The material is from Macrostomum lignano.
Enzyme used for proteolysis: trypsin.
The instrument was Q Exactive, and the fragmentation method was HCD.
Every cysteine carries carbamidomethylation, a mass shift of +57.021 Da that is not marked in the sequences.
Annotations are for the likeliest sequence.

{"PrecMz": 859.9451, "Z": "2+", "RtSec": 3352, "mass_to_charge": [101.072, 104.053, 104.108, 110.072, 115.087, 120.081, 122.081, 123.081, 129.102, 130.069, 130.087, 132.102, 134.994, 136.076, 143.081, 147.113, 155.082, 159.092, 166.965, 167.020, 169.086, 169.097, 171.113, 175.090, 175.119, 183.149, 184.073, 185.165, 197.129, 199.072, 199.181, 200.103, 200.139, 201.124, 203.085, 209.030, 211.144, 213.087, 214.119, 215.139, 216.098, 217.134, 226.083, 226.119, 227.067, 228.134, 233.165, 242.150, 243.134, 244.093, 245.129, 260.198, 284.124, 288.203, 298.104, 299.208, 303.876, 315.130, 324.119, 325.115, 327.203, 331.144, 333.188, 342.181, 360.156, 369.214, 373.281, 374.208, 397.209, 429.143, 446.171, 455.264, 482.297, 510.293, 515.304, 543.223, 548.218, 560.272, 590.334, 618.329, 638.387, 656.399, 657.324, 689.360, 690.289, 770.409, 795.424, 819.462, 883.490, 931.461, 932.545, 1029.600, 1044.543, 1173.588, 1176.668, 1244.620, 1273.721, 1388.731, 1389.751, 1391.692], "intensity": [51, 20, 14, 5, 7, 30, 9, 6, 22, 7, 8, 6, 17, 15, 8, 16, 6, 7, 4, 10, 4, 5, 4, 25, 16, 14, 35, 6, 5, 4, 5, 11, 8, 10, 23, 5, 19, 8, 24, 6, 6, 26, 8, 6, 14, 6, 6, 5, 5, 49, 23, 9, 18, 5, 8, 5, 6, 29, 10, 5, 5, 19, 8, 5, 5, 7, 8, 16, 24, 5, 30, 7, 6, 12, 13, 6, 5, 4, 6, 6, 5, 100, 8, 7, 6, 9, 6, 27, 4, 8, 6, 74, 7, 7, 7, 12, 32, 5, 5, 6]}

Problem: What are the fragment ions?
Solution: y1 +K 147.113, y2 +L 260.198, y3 +I 373.281, y6 +PGE 656.399, y7 +Y 819.462, y8 +L 932.545, y9 +P 1029.600, y9^2 515.304, y10 +F 1176.668, y11 +P 1273.721, b2 +MA 203.085, b3 +Q 331.144, b4 +D 446.171, b5 +P 543.223, b6 +F 690.289, y1-H2O 129.102, y1-NH3 130.087, y6-H2O 638.387, b4-NH3 429.143, a2 175.090, int(PGE) 284.124, int(AQD) 315.130, int(PFP) 342.181, int(DPF) 360.156, int(PLY) 374.208, int(PGEI) 397.209, int(PFPL) 455.264, int(PGEIL) 510.293, int(PFPLY) 618.329, int(PLYPGE) 657.324, imm(Q) 101.072, imm(M) 104.053, imm(F) 120.081, imm(Y) 136.076

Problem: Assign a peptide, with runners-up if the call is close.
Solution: MAQDPFPLYPGEILK
Confidence: very strong, 99%

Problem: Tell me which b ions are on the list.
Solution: b2, b3, b4, b5 and b6.

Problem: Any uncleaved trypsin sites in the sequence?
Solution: Zero missed sites.

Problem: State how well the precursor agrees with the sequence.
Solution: The theoretical m/z is 859.9447, which gives an error of +0.4 ppm.